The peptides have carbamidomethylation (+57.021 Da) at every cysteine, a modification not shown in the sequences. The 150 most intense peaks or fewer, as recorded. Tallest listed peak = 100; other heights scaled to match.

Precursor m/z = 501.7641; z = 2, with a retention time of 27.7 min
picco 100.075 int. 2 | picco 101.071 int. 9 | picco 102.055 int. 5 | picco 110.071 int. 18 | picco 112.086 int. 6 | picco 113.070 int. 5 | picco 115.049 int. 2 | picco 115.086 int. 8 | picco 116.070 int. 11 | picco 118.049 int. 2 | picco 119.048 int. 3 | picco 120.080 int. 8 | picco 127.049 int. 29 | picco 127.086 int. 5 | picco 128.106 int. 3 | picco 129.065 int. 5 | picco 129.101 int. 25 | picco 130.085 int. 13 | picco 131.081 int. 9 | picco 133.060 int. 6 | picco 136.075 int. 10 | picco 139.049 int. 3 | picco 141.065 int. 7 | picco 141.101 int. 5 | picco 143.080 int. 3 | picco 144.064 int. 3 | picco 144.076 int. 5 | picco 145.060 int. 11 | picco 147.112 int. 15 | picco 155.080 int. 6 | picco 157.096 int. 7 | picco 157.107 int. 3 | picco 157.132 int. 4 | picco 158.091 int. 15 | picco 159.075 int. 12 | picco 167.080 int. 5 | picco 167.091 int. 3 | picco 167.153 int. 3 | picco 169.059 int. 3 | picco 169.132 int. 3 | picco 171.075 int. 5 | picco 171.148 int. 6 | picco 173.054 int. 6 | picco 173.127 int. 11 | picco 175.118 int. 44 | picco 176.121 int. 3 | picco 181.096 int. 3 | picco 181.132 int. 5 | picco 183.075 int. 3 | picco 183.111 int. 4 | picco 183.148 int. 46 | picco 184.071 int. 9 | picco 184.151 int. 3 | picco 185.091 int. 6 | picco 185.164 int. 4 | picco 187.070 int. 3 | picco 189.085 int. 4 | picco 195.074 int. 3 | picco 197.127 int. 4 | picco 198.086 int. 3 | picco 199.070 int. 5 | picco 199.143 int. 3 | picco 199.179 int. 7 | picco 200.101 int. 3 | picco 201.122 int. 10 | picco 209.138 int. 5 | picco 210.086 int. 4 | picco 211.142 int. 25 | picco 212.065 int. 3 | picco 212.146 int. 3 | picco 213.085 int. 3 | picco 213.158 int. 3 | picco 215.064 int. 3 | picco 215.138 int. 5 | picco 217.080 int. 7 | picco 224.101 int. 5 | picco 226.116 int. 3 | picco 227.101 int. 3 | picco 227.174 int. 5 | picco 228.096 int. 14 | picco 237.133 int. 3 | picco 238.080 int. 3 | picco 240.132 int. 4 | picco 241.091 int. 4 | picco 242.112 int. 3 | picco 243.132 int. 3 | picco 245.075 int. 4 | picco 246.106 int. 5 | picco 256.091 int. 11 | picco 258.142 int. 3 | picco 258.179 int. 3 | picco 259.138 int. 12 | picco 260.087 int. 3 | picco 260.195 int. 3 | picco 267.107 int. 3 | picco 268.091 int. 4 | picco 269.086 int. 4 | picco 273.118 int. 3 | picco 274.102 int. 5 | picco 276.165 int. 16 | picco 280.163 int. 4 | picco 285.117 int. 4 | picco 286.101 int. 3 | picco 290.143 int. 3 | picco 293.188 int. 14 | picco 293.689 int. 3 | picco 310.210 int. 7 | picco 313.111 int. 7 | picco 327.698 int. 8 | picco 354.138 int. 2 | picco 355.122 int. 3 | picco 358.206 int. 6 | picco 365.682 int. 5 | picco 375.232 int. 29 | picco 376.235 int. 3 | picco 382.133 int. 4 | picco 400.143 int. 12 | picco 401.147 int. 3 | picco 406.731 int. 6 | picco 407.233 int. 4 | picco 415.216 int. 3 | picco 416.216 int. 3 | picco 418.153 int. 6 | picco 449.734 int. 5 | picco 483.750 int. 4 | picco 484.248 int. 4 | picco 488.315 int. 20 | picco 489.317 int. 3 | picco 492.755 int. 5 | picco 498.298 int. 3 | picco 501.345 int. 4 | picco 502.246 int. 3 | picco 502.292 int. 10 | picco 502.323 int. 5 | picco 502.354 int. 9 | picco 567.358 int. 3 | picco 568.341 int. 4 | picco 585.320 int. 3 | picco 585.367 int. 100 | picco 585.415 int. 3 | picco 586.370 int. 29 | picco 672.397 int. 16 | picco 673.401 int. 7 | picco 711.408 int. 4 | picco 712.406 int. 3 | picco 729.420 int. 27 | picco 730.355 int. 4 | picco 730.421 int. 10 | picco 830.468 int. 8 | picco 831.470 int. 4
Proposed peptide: GDTGSPIVTR
Certainty: 0.99
Modified residues: none; Mass error: -0.5 ppm; Cleavages seen: 8 of 9; Protein: BMA-TDP-1 (Bma-tdp-1, A0A0K0JD55); Position in protein: 241-250; Observed mass: 1001.514 Da; Residues the ladder does not order: G1-D2
Fragment matches: [(585.367, "y5"), (183.148, "internal-PI-CO"), (175.118, "y1"), (375.232, "y3"), (586.370, "y5 iso1"), (729.420, "y7"), (211.142, "internal-PI"), (488.315, "y4"), (672.397, "y6"), (276.165, "y2"), (158.091, "y1-NH3"), (293.188, "y5++"), (400.143, "b5-H2O"), (159.075, "internal-TG"), (259.138, "y2-NH3"), (145.060, "a2"), (256.091, "b3-H2O"), (173.127, "internal-VT-CO"), (201.122, "internal-VT"), (730.421, "y7 iso1"), (131.081, "internal-TG-CO"), (830.468, "y8"), (327.698, "y6-H2O++"), (673.401, "y6 iso1"), (310.210, "internal-PIV"), (141.065, "internal-TG-H2O"), (217.080, "internal-DT"), (313.111, "b4-H2O"), (157.096, "internal-SP-CO"), (358.206, "y3-NH3"), (173.054, "b2"), (185.091, "internal-SP"), (406.731, "y8-H2O++"), (112.086, "imm. R-NH3"), (418.153, "b5"), (224.101, "internal-GSP-H2O"), (274.102, "b3"), (492.755, "parent-H2O++"), (246.106, "a3"), (199.070, "internal-DT-H2O"), (167.080, "internal-SP-H2O"), (831.470, "y8 iso1"), (711.408, "y7-H2O"), (189.085, "internal-DT-CO"), (568.341, "y5-NH3"), (407.233, "y8-H2O++ iso1"), (183.111, "internal-VT-H2O"), (185.164, "internal-IV-CO"), (176.121, "y1 iso1"), (242.112, "internal-GSP"), (489.317, "y4 iso1"), (184.151, "internal-PI-CO iso1"), (712.406, "y7-H2O iso1"), (376.235, "y3 iso1"), (212.146, "internal-PI iso1"), (293.689, "y5++ iso1"), (213.158, "internal-IV"), (157.107, "y1-H2O"), (567.358, "y5-H2O"), (401.147, "b5-H2O iso1")]

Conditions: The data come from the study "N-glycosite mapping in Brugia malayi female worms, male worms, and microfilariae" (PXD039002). Species: Brugia malayi. Conditions of this sample: material: microfilariae; time: microfilariae; treatment: PNGase F deglycosylation in 18O water; extract: total tryptic peptides (no enrichment). Proteins were cut into peptides with trypsin. For these measurements the instrument was Q Exactive and fragmentation was done by HCD.